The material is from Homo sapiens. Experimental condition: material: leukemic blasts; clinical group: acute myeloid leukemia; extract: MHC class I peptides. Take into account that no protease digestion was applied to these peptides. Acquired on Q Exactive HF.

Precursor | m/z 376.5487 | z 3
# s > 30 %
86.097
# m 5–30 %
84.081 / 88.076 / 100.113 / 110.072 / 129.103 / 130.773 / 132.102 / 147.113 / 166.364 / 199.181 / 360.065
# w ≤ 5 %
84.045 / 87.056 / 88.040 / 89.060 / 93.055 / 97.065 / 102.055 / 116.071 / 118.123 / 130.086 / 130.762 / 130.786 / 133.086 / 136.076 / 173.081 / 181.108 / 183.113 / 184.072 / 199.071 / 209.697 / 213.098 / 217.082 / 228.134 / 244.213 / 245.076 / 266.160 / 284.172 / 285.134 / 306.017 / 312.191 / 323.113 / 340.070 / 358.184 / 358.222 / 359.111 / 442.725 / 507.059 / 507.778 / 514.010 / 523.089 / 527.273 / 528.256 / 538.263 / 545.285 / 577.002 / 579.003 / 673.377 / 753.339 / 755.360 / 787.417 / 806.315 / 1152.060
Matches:
1) IINNKNFHK	firm
Mods: none
Precursor mass error: -0.4 ppm
Cleavages seen: 6 of 8
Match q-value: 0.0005
From protein: Caspase-3 (CASP3, P42574)
Residues: 49-57
Organism: Homo sapiens
Order not shown by the fragments: I2-N3, N6-F7
Assignments:
mz,ion
84.08,imm K-NH3
86.10,imm L/I
87.06,imm N
110.07,imm H
129.10,y1-H2O+
130.09,y1-NH3+
147.11,y1+
199.18,a2+
228.13,int. IN
266.16,y2-H2O+
284.17,y2+
285.13,int. FH
442.73,y7-NH3++
507.78,y8++
527.27,y4-H2O+
528.26,y4-NH3+
545.29,y4+
673.38,y5+
787.42,y6+